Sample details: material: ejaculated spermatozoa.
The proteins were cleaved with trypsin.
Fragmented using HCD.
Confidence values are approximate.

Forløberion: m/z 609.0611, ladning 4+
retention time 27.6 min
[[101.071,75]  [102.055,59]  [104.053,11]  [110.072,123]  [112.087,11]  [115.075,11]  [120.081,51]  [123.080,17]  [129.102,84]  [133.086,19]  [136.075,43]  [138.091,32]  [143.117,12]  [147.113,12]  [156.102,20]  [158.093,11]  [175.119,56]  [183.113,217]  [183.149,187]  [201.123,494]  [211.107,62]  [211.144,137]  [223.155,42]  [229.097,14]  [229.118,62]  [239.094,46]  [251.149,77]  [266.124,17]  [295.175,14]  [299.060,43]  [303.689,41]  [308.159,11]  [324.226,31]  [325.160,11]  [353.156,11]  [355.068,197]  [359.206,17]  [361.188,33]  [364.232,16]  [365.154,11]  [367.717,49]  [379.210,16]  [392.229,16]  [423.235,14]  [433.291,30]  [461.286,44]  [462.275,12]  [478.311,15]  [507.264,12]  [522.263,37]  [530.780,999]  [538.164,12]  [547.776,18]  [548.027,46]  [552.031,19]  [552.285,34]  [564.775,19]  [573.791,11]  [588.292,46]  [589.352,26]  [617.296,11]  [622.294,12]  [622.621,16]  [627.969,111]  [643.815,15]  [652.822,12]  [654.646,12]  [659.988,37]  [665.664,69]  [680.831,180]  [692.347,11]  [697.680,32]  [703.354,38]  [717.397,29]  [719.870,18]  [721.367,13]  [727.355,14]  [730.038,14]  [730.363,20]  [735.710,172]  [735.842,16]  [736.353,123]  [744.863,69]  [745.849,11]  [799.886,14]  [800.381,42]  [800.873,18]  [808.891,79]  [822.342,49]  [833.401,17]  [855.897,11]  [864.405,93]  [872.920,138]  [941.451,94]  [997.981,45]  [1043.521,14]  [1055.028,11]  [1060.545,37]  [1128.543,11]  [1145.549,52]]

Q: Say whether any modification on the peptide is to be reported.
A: None.

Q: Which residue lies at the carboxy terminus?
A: Arginine (R).

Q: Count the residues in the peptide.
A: 20 residues long.

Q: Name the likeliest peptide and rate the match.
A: EVPLLHQQQGQDPLERENFR
Assignment confidence: high

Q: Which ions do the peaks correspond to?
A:
101.07	Imm-Q
102.06	a1
110.07	Imm-H
112.09	Imm-R-17
120.08	Imm-F
158.09	y1-17
175.12	y1
183.15	internal PL-28
201.12	a2
211.11	b2-18
211.14	internal PL
223.16	internal LH-28
229.12	b2
251.15	internal LH
266.12	internal HQ
308.16	b3-18
324.23	internal PLL
361.19	y5^2
364.23	internal LLH
379.21	internal LHQ
461.29	internal PLLH
507.26	internal LHQQ
522.26	y8-17^2
530.78	y8^2
552.03	y18^4
552.29	y18^4 iso1
588.29	y9^2
627.97	y15^3
643.82	y10-17^2
665.66	y16^3
680.83	y11^2
703.35	y17^3
721.37	y5
727.36	b13-17^2
735.71	y18^3
736.35	y12-17^2
744.86	y12^2
799.89	y13-18^2
800.38	y13-17^2
808.89	y13^2
864.41	y14-17^2
872.92	y14^2
941.45	y15^2
997.98	y16^2
1043.52	y8-17
1060.55	y8